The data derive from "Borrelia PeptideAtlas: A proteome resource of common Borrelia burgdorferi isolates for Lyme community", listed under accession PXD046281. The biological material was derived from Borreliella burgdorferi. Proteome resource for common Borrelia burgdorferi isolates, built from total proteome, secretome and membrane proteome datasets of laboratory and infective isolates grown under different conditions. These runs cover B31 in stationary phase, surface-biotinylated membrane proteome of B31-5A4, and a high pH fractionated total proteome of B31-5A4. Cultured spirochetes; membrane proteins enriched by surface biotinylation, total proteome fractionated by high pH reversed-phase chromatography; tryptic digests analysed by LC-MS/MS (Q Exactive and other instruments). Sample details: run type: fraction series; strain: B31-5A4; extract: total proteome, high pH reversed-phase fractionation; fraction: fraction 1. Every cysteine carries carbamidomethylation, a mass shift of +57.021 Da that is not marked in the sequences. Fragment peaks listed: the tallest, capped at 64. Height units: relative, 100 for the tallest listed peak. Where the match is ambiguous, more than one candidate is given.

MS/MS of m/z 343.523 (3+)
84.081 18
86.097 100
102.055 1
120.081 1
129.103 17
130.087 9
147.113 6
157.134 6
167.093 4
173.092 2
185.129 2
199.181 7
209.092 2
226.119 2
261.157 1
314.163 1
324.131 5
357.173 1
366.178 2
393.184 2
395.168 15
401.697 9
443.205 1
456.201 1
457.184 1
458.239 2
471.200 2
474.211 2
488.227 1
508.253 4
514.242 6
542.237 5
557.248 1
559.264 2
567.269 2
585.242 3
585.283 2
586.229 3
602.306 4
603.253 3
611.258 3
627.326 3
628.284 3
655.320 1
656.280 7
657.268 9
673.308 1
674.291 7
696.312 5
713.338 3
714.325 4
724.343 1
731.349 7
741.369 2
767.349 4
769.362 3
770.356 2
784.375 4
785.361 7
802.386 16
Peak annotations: 147.113 [y1] | 603.253 [y4] | 731.349 [y5] | 366.178 [y5^2] | 802.386 [y6] | 401.697 [y6^2] | 458.239 [y7^2] | 129.103 [y1-H2O] | 130.087 [y1-NH3] | 457.184 [y3-H2O] | 585.242 [y4-H2O] | 586.229 [y4-NH3] | 713.338 [y5-H2O] | 714.325 [y5-NH3] | 357.173 [y5-H2O^2] | 784.375 [y6-H2O] | 785.361 [y6-NH3] | 393.184 [y6-NH3^2] | 199.181 [a2] | 157.134 [internal LA-CO] | 185.129 [internal LA] | 84.081 [K-NH3 immonium] | 86.097 [L/I immonium] | 120.081 [F immonium]
Top candidate: ILAKQFT[Phospho]K
Confidence: 0.99
PTMs: phosphorylation on T7
Matched intensity: 67%
Backbone bonds with an ion: 5 of 7
Order not shown by the fragments: Q5-T7